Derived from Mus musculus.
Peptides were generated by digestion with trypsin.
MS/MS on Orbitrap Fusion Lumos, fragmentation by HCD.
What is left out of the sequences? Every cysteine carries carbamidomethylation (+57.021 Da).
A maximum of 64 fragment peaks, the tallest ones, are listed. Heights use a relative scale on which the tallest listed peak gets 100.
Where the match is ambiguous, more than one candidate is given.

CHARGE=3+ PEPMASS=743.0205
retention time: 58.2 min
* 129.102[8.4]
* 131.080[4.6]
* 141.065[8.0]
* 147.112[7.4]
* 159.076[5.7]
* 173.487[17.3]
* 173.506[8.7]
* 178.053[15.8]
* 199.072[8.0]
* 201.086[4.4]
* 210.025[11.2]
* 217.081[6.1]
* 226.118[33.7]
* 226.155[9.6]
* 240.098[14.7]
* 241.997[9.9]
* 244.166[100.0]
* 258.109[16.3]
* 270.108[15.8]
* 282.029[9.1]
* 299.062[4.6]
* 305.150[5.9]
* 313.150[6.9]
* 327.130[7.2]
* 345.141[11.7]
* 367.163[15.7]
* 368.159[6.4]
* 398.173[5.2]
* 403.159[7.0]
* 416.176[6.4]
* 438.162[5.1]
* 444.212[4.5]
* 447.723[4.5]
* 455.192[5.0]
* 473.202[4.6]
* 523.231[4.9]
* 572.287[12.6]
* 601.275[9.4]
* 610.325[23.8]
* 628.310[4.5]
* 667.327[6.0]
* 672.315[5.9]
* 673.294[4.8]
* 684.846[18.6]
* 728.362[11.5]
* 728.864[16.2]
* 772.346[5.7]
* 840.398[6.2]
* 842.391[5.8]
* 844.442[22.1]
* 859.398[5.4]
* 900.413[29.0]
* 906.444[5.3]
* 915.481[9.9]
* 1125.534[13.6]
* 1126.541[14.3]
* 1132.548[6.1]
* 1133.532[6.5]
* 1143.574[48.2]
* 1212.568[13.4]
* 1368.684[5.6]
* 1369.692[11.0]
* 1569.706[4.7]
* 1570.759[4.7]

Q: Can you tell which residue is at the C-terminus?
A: Lysine [K].

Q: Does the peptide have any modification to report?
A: No reportable modification.

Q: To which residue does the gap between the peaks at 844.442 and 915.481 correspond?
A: Measured gap 71.039 versus residue mass 71.037: a match to alanine (A).

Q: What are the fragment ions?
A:
129.102	y1-H2O
131.080	a2
141.065	b2-H2O
147.112	y1
159.076	b2
199.072	int. SE-H2O
201.086	int. AE
217.081	int. SE
226.118	int. PQ
226.155	y2-H2O
240.098	int. EQ-H2O
244.166	y2
258.109	int. EQ
270.108	b3-H2O
313.150	int. SPQ
327.130	int. SEQ-H2O
345.141	int. SEQ
367.163	int. PGPD
398.173	b4-H2O
416.176	b4
455.192	b5-H2O
473.202	b5
572.287	y11 2+
601.275	int. PHPGPD
610.325	y6
673.294	b7
684.846	y13 2+
728.362	y14 2+
728.864	y14 2+ M+1
772.346	b8
844.442	y8
859.398	b9
906.444	y18 2+
915.481	y9
1125.534	y11-H2O
1126.541	y11-NH3
1143.574	y11
1368.684	y13

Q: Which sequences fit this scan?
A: ASEQGAEVSPQPMAPHPGPDPK
Assignment confidence: 0.99

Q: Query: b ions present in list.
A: b2, b4, b5, b7, b8 and b9.

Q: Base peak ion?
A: The peak at m/z 244.166 is the ion y2, which here means the last 2 residues (PK), charge 1+.

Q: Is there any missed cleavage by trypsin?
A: No.